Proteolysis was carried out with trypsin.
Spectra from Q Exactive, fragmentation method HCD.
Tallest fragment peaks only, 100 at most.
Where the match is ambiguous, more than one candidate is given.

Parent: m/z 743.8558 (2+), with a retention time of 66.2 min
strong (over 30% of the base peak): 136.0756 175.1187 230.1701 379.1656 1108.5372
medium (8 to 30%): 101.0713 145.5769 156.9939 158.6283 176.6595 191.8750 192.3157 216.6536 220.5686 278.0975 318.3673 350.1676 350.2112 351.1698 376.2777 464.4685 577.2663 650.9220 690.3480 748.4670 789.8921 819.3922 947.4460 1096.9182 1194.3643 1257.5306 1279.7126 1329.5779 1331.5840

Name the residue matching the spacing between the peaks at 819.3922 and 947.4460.
The gap amounts to 128.0538; the matching residue is glutamine (Q) at residue mass 128.0586.

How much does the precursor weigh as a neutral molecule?
1485.697 Da, where the mass equals 2 times (m/z − 1.00728).

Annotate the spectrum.
y1: 175.1187
y9: 1108.5372
b1: 379.1656
b3: 577.2663
b4: 690.3480
b5: 819.3922
b6: 947.4460
a1: 351.1698
imm. Q: 101.0713
imm. Y: 136.0756
whole tag: 230.1701

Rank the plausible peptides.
{"[+229.1629]-C[+45.9877]PTLEQYAMR": "almost certain"}

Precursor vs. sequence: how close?
From the calculated m/z, 743.8563, an error of -0.7 ppm follows.